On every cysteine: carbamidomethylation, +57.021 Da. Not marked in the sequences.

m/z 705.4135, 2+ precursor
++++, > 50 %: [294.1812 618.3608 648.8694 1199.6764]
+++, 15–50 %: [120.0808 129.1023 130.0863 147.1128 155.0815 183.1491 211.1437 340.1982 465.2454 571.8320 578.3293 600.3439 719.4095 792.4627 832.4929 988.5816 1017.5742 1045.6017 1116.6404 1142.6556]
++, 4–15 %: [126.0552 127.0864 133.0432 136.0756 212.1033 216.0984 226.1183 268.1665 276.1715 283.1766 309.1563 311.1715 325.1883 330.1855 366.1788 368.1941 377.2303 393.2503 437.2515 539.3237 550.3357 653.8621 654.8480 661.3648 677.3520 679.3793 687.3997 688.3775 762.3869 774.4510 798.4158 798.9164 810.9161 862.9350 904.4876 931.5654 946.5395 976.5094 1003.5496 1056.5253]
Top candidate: LPGPGGVLTPGAVFK
Match confidence: 99%
Theoretical neutral mass: 1408.8078 Da
Precursor mass error: +3.3 ppm
Share of listed intensity explained: 79%
Bond coverage: 13 of 14
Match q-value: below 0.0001
Source protein: Saccharopine dehydrogenase-like oxidoreductase (LOC113496382, A0A7E5VSQ4)
Position in protein: 387-401
Organism: Trichoplusia ni
Measured neutral mass: 1408.812 Da
Residues the ladder does not order: P10-G11
Ions assigned:
120.0808 imm. F
127.0864 PG-CO internal
129.1023 y1-H2O
130.0863 y1-NH3
147.1128 y1
155.0815 PG internal
183.1491 a2
211.1437 b2
212.1033 GPG internal
226.1183 PGA internal
268.1665 b3
276.1715 y2-H2O
294.1812 y2
309.1563 PGPG internal
311.1715 PGGV internal
325.1883 PGAV internal
366.1788 PGPGG internal
393.2503 y3
465.2454 PGPGGV internal
550.3357 a7
571.8320 y12²⁺
578.3293 b7
600.3439 y13²⁺
618.3608 y6
648.8694 y14²⁺
719.4095 y7
774.4510 b9-H2O
792.4627 b9
832.4929 y8
931.5654 y9
946.5395 b11
988.5816 y10
1017.5742 b12
1045.6017 y11
1116.6404 b13
1142.6556 y12
1199.6764 y13

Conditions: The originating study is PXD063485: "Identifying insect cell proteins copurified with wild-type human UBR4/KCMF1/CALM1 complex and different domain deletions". This one is from Trichoplusia ni. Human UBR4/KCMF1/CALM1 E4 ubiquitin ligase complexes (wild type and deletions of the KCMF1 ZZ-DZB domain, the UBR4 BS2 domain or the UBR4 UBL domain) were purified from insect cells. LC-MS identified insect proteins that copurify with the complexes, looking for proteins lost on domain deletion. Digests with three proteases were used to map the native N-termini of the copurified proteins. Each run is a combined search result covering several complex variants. The peptides come from proteins digested with trypsin. The spectra come from Orbitrap Exploris 480, and fragmentation was by HCD.